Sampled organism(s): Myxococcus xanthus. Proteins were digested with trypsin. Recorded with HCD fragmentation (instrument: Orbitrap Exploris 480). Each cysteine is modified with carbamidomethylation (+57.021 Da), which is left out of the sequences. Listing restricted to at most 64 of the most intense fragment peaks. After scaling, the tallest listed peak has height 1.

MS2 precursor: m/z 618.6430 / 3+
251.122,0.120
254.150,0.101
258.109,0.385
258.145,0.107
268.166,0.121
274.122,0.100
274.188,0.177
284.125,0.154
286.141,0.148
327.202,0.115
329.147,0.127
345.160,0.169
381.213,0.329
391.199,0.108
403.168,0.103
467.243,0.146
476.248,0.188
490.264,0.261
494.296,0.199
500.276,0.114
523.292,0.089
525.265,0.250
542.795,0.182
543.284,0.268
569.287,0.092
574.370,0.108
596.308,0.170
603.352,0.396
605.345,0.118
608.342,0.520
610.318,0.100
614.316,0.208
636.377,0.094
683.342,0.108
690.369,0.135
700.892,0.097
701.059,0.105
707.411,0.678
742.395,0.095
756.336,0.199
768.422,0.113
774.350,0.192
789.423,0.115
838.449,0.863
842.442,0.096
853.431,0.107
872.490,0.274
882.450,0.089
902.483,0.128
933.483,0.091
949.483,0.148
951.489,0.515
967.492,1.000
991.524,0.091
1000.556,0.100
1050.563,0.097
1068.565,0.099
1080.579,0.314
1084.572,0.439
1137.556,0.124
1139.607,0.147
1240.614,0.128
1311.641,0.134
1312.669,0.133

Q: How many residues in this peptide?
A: Number of residues: 17.

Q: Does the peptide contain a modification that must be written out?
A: No.

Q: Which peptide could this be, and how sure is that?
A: GAEATLACIEMVNLYAK (0.99)

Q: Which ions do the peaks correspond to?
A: 381.213 [y3], 494.296 [y4], 608.342 [y5], 707.411 [y6], 838.449 [y7], 967.492 [y8], 1080.579 [y9], 1240.614 [y10], 1311.641 [y11], 258.109 [b3], 329.147 [b4], 543.284 [b6], 614.316 [b7], 774.350 [b8], 949.483 [y8-18], 525.265 [b6-18], 596.308 [b7-18], 756.336 [b8-18], 274.122 [internal-CI], 327.202 [internal-VNL], 345.160 [internal-LAC], 391.199 [internal-NLY], 403.168 [internal-CIE], 490.264 [internal-VNLY]